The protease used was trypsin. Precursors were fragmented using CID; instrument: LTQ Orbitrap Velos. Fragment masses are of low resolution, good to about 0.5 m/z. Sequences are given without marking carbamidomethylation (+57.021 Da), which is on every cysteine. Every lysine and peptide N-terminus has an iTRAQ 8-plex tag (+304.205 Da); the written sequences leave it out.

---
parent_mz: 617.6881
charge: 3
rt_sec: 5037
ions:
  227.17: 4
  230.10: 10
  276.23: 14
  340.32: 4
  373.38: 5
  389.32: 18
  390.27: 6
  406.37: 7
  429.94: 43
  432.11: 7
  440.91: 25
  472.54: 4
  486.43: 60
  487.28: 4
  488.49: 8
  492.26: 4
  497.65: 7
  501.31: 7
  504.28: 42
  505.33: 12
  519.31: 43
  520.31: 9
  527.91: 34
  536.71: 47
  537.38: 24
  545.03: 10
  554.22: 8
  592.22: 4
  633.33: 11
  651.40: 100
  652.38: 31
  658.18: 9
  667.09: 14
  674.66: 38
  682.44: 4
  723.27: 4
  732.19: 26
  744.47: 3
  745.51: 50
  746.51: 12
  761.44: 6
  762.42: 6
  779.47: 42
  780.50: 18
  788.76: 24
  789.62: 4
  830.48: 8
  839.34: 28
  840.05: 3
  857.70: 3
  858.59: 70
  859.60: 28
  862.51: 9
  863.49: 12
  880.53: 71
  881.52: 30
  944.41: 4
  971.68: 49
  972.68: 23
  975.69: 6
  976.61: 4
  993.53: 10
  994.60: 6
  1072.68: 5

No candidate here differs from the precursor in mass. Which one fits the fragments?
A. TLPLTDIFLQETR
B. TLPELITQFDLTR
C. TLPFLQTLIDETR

Candidate B. A count of matched b and y ions gives 6 for A, 19 for B and 12 for C.

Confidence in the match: confident
Identified fragments:
m/z 276.23: y_2 +TR
m/z 389.32: y_3 +L
m/z 504.28: y_4 +D
m/z 651.40: y_5 +F
m/z 779.47: y_6 +Q
m/z 880.53: y_7 +T
m/z 440.91: y_7^2
m/z 993.53: y_8 +I
m/z 667.09: y_11^2 +PEL
m/z 406.37: b_1 +T
m/z 519.31: b_2 +L
m/z 745.51: b_4 +PE
m/z 858.59: b_5 +L
m/z 429.94: b_5^2
m/z 971.68: b_6 +I
m/z 486.43: b_6^2
m/z 1072.68: b_7 +T
m/z 536.71: b_7^2
m/z 674.66: b_9^2 +QF
m/z 732.19: b_10^2 +D
m/z 788.76: b_11^2 +L
m/z 839.34: b_12^2 +T
m/z 633.33: y_5-18
m/z 761.44: y_6-18
m/z 862.51: y_7-18
m/z 863.49: y_7-17
m/z 545.03: y_9-18^2
m/z 501.31: b_2-18
m/z 527.91: b_7-18^2
m/z 505.33: y_4 13C
m/z 520.31: b_2 13C
m/z 652.38: y_5 13C
m/z 746.51: b_4 13C
m/z 780.50: y_6 13C
m/z 859.60: b_5 13C
m/z 881.52: y_7 13C
m/z 972.68: b_6 13C
m/z 994.60: y_8 13C